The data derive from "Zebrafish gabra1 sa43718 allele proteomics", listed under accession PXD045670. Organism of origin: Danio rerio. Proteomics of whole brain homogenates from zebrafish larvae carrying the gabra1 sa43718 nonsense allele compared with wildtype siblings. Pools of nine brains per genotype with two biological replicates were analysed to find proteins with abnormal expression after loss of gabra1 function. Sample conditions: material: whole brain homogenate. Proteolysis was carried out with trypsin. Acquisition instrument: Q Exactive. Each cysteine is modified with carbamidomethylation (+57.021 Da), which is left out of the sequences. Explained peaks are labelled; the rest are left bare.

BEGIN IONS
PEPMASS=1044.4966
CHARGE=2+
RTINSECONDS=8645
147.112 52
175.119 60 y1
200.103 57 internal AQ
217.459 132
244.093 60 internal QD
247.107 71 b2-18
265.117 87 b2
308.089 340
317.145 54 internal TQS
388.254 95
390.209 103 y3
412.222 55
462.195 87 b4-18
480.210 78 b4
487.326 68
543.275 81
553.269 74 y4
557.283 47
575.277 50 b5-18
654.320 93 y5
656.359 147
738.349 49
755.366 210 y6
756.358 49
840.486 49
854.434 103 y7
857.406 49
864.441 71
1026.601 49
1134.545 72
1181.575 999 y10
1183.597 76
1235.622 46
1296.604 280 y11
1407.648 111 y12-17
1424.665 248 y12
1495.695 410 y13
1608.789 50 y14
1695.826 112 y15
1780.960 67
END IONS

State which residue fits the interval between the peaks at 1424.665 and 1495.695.
The spacing of 71.030 matches alanine (A), whose residue mass is 71.037.

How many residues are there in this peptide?
Number of residues: 18.

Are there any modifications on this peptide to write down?
No modifications to list.

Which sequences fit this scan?
YTQSLAQDPTEVTTYTNR
Conf.: almost certain
Close rivals: none